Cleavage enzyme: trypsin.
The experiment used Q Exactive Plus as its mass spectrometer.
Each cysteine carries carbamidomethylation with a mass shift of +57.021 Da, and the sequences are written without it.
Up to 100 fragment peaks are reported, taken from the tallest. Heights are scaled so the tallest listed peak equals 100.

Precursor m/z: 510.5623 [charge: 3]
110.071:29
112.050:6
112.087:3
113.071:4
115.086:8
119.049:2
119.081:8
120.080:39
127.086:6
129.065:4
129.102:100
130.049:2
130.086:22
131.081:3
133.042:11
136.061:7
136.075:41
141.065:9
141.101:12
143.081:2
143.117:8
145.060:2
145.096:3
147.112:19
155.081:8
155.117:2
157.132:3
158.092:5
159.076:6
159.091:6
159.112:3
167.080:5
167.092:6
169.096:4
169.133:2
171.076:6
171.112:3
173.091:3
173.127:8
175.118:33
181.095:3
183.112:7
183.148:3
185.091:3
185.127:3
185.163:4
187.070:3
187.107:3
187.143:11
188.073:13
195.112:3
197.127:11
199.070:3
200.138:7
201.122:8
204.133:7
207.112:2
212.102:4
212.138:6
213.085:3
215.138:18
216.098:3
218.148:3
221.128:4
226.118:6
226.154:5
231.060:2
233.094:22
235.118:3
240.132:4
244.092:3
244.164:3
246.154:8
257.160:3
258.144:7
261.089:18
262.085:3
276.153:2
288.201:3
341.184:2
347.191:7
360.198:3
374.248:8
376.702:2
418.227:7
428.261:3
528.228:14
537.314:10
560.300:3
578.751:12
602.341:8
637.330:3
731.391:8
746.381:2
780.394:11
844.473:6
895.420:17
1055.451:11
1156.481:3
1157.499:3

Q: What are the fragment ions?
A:
- 175.12: y1
- 246.15: y2
- 374.25: y3
- 537.31: y4
- 780.39: y6
- 895.42: y7
- 1055.45: y8
- 528.23: y8^2
- 578.75: y9^2
- 261.09: b2
- 158.09: y1-NH3
- 233.09: a2
- 112.09: immonium R-NH3
- 133.04: immonium C(cam)
- 136.08: immonium Y

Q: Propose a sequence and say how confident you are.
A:
* MEITCDNEYKAR	0.99

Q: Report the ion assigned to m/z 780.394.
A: At m/z 780.394: y6, corresponding to the last 6 residues (NEYKAR), charge 1+.

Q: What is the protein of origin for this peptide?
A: Dehydrogenase E1 component domain-containing protein (PTTT1_LOCUS30474, A0A8J9TQ90), residues 80 to 91.